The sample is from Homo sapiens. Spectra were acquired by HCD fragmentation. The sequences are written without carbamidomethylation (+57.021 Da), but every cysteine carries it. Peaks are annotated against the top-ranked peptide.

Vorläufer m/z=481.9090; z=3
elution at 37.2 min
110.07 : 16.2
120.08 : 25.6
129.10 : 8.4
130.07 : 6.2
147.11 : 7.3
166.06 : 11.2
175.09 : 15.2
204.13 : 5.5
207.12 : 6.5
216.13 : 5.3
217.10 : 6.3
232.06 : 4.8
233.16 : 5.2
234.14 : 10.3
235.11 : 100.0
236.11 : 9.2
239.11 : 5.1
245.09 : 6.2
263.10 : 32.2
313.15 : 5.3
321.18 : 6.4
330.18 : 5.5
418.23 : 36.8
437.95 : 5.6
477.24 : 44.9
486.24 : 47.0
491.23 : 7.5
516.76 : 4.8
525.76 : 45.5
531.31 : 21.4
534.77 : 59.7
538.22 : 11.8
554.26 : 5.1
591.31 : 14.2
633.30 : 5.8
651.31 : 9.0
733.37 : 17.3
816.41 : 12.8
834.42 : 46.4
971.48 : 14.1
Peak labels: 147.11: y1 +K, 234.14: y2 +S, 321.18: y3 +S, 418.23: y4 +P, 531.31: y5 +L, 733.37: y7 +SD, 834.42: y8 +T, 971.48: y9 +H, 486.24: y9²⁺, 534.77: y10²⁺ +P, 591.31: y11²⁺ +I, 263.10: b2 +DF, 129.10: y1-H2O, 216.13: y2-H2O, 816.41: y8-H2O, 477.24: y9-H2O²⁺, 525.76: y10-H2O²⁺, 245.09: b2-H2O, 235.11: a2, 239.11: internal HT, 538.22: internal PHTSD, 651.31: internal PHTSDL, 110.07: H immonium, 120.08: F immonium
Candidate sequences:
- DFIPHTSDLPSSK, 99%
Modified residues: none | Molecular formula: C64H98N16O22 | Calculated mass: 1442.7042 Da | Explained intensity: 85% | Bonds covered: 10 of 12 | Taxon: Homo sapiens | Observed mass: 1442.705 Da